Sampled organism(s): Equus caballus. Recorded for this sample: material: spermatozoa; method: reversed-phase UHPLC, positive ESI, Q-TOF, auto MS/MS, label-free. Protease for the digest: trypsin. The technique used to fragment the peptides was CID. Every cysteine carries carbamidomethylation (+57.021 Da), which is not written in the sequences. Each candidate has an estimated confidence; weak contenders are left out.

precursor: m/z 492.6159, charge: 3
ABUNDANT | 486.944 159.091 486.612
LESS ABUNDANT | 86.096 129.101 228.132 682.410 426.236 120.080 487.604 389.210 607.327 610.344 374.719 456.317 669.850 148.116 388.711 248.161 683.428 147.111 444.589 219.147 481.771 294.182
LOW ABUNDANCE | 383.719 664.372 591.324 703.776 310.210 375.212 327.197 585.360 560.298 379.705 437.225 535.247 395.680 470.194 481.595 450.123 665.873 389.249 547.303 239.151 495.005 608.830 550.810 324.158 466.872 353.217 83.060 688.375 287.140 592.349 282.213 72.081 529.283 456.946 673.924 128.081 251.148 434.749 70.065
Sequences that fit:
1. QKITHWPEPIVK (99%)
Monoisotopic mass: 1474.8296 Da | Intensity explained: 59% | Taxon: Equus caballus | Measured neutral mass: 1474.826 Da
Assigned peaks:
ion	m/z
P immonium	70.065
V immonium	72.081
L/I immonium	86.096
b(2)-H2O++	120.080
y(1)-H2O	129.101
y(1)	147.111
W immonium	159.091
b(2)-H2O	239.151
internal-PIV	310.210
b(3)-NH3	353.217
b(6)-H2O++	388.711
b(6)-NH3++	389.210
y(7)-NH3++	426.236
y(7)++	434.749
y(4)	456.317
p-H2O+++	486.612
p-NH3+++	486.944
y(5)	585.360
b(5)-NH3	591.324
b(10)-NH3++	607.327
y(10)++	610.344
y(11)-NH3++	665.873
y(6)	682.410